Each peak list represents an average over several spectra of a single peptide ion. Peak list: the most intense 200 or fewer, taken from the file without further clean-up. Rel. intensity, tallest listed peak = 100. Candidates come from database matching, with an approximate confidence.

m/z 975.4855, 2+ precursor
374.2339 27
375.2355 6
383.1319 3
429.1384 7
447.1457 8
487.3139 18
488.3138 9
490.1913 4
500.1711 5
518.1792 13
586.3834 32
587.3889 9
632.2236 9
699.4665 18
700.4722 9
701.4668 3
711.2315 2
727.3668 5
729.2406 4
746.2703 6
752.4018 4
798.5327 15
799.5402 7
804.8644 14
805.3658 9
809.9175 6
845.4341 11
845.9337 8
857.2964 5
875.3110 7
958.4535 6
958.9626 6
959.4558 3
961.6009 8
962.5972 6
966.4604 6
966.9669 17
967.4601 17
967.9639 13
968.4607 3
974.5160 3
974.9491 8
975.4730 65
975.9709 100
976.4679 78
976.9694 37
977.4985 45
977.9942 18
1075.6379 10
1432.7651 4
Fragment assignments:
m/z 374.2339: y4
m/z 487.3139: y5
m/z 586.3834: y6
m/z 699.4665: y7
m/z 798.5327: y8
m/z 961.6009: y9
m/z 1075.6379: y10
m/z 1432.7651: y13
m/z 752.4018: y14^2+
m/z 809.9175: y15^2+
m/z 845.4341: y16^2+
m/z 447.1457: b4
m/z 518.1792: b5
m/z 632.2236: b6
m/z 746.2703: b7
m/z 875.3110: b8
m/z 429.1384: b4-H2O
m/z 500.1711: b5-H2O
m/z 729.2406: b7-NH3
m/z 857.2964: b8-H2O
m/z 490.1913: a5
m/z 966.4604: precursor-H2O^2+
m/z 966.9669: precursor-NH3^2+
m/z 975.4730: precursor^2+
m/z 375.2355: y4 isotope
m/z 488.3138: y5 isotope
m/z 587.3889: y6 isotope
m/z 700.4722: y7 isotope
m/z 701.4668: y7 2nd isotope
m/z 799.5402: y8 isotope
m/z 845.9337: y16^2+ isotope
m/z 962.5972: y9 isotope
m/z 967.4601: precursor-NH3^2+ isotope
m/z 967.9639: precursor-NH3^2+ 2nd isotope
m/z 968.4607: precursor-NH3^2+ 3rd isotope
m/z 975.9709: precursor^2+ isotope
m/z 976.4679: precursor^2+ 2nd isotope
m/z 976.9694: precursor^2+ 3rd isotope
Possible identities:
- EMADANNENYVIVIGGLK: 0.99
Molecular formula: C84H136N22O29S
Matched intensity: 83%
Order not shown by the fragments: E1-M2, G15-K18

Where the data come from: Sample origin: Zea mays. The technique used to fragment the peptides was CID.